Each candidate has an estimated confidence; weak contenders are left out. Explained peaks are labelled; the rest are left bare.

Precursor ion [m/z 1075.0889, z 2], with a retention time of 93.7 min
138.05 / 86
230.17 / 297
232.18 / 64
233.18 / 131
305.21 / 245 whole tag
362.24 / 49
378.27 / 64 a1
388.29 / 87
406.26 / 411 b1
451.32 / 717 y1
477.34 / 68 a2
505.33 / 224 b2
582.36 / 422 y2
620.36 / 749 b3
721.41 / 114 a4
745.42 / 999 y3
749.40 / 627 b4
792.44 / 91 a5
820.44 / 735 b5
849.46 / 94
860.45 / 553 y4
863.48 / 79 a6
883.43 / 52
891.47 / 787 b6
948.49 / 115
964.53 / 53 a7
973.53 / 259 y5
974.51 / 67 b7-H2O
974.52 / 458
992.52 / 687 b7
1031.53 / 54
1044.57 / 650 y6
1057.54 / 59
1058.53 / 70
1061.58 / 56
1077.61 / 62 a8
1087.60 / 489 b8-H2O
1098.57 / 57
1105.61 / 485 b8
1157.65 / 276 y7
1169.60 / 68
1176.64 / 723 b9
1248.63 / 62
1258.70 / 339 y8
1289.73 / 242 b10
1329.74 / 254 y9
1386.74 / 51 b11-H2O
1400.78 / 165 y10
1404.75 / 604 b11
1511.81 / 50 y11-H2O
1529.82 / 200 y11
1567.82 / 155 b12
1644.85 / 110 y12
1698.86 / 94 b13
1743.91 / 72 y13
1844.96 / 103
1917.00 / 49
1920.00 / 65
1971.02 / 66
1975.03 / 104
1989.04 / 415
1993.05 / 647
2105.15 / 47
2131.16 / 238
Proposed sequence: (+304.21)-TVDEAATLALDYMK(+304.21)
Confidence in the match: firm, 99%
Formula: C83[13C]14H159N17[15N]4O30S; Monoisotopic mass: 2148.1634 Da; Precursor mass error: -0.0 ppm; Share of listed intensity explained: 78%; Backbone bonds with an ion: 13 of 13; Taxon: Rattus norvegicus; Precursor neutral mass: 2148.163 Da

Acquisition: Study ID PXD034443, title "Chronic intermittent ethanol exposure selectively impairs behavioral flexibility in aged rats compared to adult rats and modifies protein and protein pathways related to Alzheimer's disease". The sample analysed here came from Rattus norvegicus. Sample conditions: material: hippocampus; time: young adult (8 weeks old at start); tmt mix: ethanol gavage and water gavage rats; fraction: 24. Protein digestion was performed with trypsin. Instrument = Q Exactive HF.